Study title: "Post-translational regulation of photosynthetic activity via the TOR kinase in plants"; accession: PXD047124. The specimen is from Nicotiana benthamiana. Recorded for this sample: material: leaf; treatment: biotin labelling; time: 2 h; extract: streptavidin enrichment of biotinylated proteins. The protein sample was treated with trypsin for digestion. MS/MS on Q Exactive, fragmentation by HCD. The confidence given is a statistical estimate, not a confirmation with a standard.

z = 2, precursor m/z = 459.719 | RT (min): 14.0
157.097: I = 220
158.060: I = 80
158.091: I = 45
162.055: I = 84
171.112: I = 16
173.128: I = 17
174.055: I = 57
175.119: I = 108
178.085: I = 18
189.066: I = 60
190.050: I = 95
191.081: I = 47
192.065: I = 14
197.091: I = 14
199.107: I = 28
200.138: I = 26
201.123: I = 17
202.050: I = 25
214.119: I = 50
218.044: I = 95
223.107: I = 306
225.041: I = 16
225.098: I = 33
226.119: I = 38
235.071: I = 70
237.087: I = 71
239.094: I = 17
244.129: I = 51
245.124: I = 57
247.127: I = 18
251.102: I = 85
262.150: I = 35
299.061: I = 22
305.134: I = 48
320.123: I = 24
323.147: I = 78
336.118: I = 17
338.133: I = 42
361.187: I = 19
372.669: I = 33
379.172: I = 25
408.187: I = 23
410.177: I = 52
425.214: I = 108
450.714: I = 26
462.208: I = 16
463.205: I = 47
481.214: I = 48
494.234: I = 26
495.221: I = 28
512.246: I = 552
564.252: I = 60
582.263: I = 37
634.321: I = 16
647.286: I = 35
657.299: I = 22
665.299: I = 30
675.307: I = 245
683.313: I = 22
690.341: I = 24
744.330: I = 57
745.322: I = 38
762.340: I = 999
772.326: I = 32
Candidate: GVSYSYSR [99%]
Modified residues: none; Formula: C40H59N11O14; Calculated mass: 917.4243 Da; Explained intensity: 65%; Cleavages seen: 6 of 7; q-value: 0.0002
Identified fragments:
* 175.119 = y1 +R
* 262.150 = y2 +S
* 425.214 = y3 +Y
* 512.246 = y4 +S
* 675.307 = y5 +Y
* 762.340 = y6 +S
* 157.097 = b2 +GV
* 244.129 = b3 +S
* 158.091 = y1-NH3
* 245.124 = y2-NH3
* 408.187 = y3-NH3
* 494.234 = y4-H2O
* 495.221 = y4-NH3
* 745.322 = y6-NH3
* 372.669 = y6-H2O^2
* 226.119 = b3-H2O
* 450.714 = precursor-H2O^2
* 223.107 = int SY-CO
* 251.102 = int SY
* 320.123 = int SYS-H2O
* 338.133 = int SYS